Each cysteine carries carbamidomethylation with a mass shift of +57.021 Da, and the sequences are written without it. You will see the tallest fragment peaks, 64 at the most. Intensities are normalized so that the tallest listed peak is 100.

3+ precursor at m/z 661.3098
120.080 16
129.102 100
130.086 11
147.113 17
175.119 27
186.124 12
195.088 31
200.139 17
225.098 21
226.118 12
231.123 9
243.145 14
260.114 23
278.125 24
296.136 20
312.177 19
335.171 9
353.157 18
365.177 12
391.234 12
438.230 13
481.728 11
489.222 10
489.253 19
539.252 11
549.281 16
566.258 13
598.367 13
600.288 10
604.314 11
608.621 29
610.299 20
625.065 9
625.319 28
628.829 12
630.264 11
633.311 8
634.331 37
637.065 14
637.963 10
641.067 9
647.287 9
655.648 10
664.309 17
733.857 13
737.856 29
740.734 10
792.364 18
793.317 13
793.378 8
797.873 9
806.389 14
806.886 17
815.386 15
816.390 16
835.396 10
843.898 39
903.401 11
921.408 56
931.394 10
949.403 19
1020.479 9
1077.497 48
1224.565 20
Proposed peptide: ASHGYGGKFGVEQDRMDK - 0.99
Mods: none | Elemental formula: C84H128N26O28S | Monoisotopic mass: 1980.9112 Da | Precursor error: -1.8 ppm | Taxon: Homo sapiens
Fragment assignments:
mz,ion
120.080,F immonium
129.102,y1-H2O
130.086,y1-NH3
147.113,y1
243.145,int GGK
278.125,b3-H2O
296.136,b3
353.157,b4
481.728,b10²⁺
539.252,y9²⁺
549.281,y4
608.621,y16³⁺
630.264,b7
647.287,y5-NH3
664.309,y5
733.857,y13²⁺
792.364,y6
806.389,y14-H2O²⁺
806.886,y14-H2O²⁺ iso1
815.386,y14²⁺
843.898,y15²⁺
903.401,y7-H2O
921.408,y7
1020.479,y8
1077.497,y9
1224.565,y10

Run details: The sample under study is from Homo sapiens. Recorded for this sample: clinical group: histologically normal; time: fetal; material: ovary; extract: basic reversed-phase peptide fractionation; method: basic reversed-phase fractionation, LTQ Orbitrap Elite; fraction: 15. The peptides result from digestion with trypsin. Method used for fragmentation: HCD.